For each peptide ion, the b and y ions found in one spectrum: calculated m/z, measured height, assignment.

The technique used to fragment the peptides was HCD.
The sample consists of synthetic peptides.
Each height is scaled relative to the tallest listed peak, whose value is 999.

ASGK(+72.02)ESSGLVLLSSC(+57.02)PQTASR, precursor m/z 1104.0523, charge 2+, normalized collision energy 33
159.076 158 b2
175.119 390 y1
262.151 114 y2
333.188 159 y3
416.214 340 b4
434.236 194 y4
545.257 260 b5
659.347 999 y6
776.342 141 b8
889.426 209 b9
988.495 130 b10
1016.996 130 b20²⁺
1101.579 132 b11
1488.784 346 y14

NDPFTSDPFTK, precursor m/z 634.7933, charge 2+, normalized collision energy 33
147.113 92 y1
230.077 204 b2
248.160 184 y2
327.130 98 b3
395.229 47 y3
474.198 10 b4
492.282 999 y4
520.258 246 y9²⁺
575.246 11 b5
577.772 9 y10²⁺
607.309 71 y5
694.341 223 y6
777.305 5 b7
795.388 647 y7
942.457 417 y8
1039.510 438 y9
1154.536 7 y10

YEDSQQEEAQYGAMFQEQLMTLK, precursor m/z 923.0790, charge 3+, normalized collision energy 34
147.113 999 y1
260.197 432 y2
293.113 332 b2
361.245 877 y3
408.140 350 b3
492.285 712 y4
495.172 161 b4
605.369 297 y5
623.231 248 b5
733.428 391 y6
751.289 295 b6
862.470 724 y7
990.529 427 y8
1009.375 178 b8
1137.597 936 y9
1208.470 356 b10
1268.638 497 y10
1396.696 327 y12

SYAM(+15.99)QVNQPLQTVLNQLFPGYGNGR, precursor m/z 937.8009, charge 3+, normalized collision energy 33
175.119 176 y1
232.140 999 y2
251.103 162 b2
322.140 168 b3
469.175 105 b4
597.234 97 b5
696.302 197 b6
810.345 77 b7
938.404 266 b8

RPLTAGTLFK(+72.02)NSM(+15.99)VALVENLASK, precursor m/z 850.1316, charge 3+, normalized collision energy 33
147.113 579 y1
234.145 220 y2
305.182 195 y3
349.203 81 b7²⁺
418.266 182 y4
468.293 76 b4
532.309 219 y5
539.330 79 b5
579.338 163 b10²⁺
661.352 469 y6
679.875 301 b12²⁺
697.399 251 b7
753.393 191 b13²⁺
760.420 570 y7
810.483 748 b8
873.504 528 y8
944.541 981 y9
957.552 999 b9
1043.609 346 y10
1157.668 409 b10
1190.645 202 y11
1277.677 180 y12
1358.743 182 b12